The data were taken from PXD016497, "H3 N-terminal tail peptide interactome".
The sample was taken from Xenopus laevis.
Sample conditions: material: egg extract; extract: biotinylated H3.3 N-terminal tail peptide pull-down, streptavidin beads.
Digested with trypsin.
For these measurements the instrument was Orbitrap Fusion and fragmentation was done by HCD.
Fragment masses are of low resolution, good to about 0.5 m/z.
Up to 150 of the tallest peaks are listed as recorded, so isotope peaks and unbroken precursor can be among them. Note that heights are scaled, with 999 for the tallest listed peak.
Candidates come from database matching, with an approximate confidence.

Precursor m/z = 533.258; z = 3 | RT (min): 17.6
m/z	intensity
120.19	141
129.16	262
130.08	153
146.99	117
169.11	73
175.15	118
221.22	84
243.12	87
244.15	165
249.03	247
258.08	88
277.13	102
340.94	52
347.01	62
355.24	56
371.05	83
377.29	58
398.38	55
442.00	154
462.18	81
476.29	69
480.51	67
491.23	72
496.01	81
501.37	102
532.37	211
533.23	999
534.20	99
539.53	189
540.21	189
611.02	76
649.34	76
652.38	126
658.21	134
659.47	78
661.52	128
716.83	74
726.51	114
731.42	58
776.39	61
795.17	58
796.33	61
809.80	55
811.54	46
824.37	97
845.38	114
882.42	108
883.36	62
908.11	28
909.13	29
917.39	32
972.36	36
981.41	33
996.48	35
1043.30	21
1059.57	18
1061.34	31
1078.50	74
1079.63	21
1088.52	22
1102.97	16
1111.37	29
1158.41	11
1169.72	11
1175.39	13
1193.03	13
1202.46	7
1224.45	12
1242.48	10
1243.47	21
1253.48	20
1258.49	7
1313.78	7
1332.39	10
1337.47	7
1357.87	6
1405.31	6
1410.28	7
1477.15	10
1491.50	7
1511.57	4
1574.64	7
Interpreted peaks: [(175.15, "y(1)"), (658.21, "y(6)"), (795.17, "y(7)"), (398.38, "y(7)²⁺"), (882.42, "y(8)"), (442.00, "y(8)²⁺"), (981.41, "y(9)"), (491.23, "y(9)²⁺"), (1078.50, "y(10)"), (540.21, "y(10)²⁺"), (661.52, "y(12)²⁺"), (277.13, "b(2)"), (1253.48, "b(11)"), (716.83, "y(13)-H2O²⁺"), (249.03, "a(2)"), (462.18, "b(8)-NH3²⁺ or b(8)-H2O²⁺"), (120.19, "immonium F"), (883.36, "y(8) isotope"), (1079.63, "y(10) isotope")]
Peptide: FENEPVSHSEPAVR, very strong
Modified residues: none | Molecular formula: C69H104N20O24 | Order not fixed by the main ion series: F1-E2, N3-E4, S9-P11, A12-V13